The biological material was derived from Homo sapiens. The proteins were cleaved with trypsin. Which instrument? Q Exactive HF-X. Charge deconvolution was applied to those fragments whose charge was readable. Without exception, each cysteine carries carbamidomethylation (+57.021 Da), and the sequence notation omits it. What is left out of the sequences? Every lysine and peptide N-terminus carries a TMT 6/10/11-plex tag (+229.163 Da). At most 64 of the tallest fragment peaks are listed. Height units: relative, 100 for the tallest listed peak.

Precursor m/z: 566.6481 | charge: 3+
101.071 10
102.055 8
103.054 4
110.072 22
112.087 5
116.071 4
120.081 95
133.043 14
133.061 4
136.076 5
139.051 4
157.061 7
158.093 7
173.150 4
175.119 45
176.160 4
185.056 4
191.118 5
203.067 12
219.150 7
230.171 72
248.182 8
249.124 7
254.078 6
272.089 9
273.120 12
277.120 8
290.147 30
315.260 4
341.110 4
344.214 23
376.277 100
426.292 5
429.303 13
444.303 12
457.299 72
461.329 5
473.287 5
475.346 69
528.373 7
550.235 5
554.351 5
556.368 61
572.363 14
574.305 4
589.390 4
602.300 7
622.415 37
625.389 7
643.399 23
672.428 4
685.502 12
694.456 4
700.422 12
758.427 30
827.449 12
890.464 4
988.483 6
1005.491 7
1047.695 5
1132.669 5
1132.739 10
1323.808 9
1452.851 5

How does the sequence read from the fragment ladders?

Taking the precursor at m/z 566.6481 with its charge of 3+, we get a neutral mass of 1696.922 Da.

The y series goes from the C-terminus, and its starting value is water plus a proton (19.018):
y1 376.277: +357.259 = K(+229.16)
y2 475.346: +99.069 = V
y3 622.415: +147.069 = F
The whole peptide (MH+) lies 1075.51 above the last y ion, matching a stretch that the mass alone does not identify

Here is the b series, read from the N-terminus and starting from a proton (1.007):
b1 344.214: +343.207 = N with the terminal +229.16
b2 457.299: +113.085 = L/I
b3 556.368: +99.069 = V
b4 643.399: +87.031 = S
b5 758.427: +115.028 = D
b7 1005.491: +247.064 = perhaps C(+57.02) + S (order unknown)

Between the cleavages of b 1005.491 and y 622.415, by the precursor mass: 71.03 = A

Putting the steps together: NLVSD<gap 247.064>AFVK. This is not a full sequence. L stands for leucine or isoleucine, which have the same mass.

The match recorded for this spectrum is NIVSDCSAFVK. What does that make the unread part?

247.064: C[+57.0215]S, 247.063 by calculation
Its calculated mass is 1696.922 Da, and the precursor gives 1696.922.

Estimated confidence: 0.99
Peaks accounted for: 120.081 is immonium F, 133.043 is immonium C(cam), 185.056 is int SD-H2O, 203.067 is int SD, 230.171 is cleaved tag, 344.214 is b1, 376.277 is y1, 429.303 is a2, 457.299 is b2, 475.346 is y2, 528.373 is a3, 556.368 is b3, 622.415 is y3, 625.389 is b4-H2O, 643.399 is b4, 758.427 is b5, 1005.491 is b7